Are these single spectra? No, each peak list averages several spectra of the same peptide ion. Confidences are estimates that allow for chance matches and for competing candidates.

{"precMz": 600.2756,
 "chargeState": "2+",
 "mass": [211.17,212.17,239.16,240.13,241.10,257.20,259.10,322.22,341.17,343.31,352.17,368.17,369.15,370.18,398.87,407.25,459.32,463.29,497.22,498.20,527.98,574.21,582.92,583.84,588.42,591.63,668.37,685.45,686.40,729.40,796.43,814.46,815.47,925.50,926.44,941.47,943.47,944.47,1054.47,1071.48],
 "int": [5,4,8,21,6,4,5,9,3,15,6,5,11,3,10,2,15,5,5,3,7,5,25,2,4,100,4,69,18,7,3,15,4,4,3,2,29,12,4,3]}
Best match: QQEEPEHFR
Conf.: 99%
Modifications: none
Elemental formula: C51H74N16O18
Theoretical neutral mass: 1198.5367 Da
Bond coverage: 7 of 8
Protein: 2-isopropylmalate synthase (leuA, P09151)
Residues: 384-392
Species: Escherichia coli
Peak annotations:
- 322.22: y2
- 459.32: y3
- 588.42: y4
- 685.45: y5
- 343.31: y5^2
- 814.46: y6
- 943.47: y7
- 1071.48: y8
- 257.20: b2
- 668.37: y5-NH3
- 796.43: y6-H2O
- 398.87: y6-H2O^2
- 925.50: y7-H2O
- 463.29: y7-H2O^2
- 1054.47: y8-NH3
- 239.16: b2-H2O
- 240.13: b2-NH3
- 368.17: b3-H2O
- 369.15: b3-NH3
- 497.22: b4-H2O
- 591.63: precursor-H2O^2
- 370.18: b3-NH3 M+1
- 686.40: y5 M+1
- 815.47: y6 M+1
- 944.47: y7 M+1

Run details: Taxonomy: Escherichia coli. Peptides were fragmented with HCD. Expect fragment mass errors of up to 0.5 m/z.